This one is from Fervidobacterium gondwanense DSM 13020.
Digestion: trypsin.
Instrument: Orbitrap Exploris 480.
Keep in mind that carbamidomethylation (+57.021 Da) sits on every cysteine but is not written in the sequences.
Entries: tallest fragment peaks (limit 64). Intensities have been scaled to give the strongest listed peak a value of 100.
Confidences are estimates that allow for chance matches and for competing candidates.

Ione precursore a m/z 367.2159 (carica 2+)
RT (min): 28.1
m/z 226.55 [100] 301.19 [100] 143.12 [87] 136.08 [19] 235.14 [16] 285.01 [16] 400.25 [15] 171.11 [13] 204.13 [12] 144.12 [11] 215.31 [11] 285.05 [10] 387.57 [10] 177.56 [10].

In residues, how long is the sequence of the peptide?
Residue count: 7.

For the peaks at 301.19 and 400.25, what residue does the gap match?
Observed difference: 99.06. Matching residue: valine (V). Residue mass: 99.07.

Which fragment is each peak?
204.13 → y2
301.19 → y3
400.25 → y4
171.11 → b2
143.12 → a2
136.08 → Y immonium
144.12 → a2 M+1

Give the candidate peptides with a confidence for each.
GIYVPGK - near certain

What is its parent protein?
Chitobiase/beta-hexosaminidase C-terminal domain-containing protein (SAMN02745226_00427, A0A1M7S0Q4), residues 149 to 155.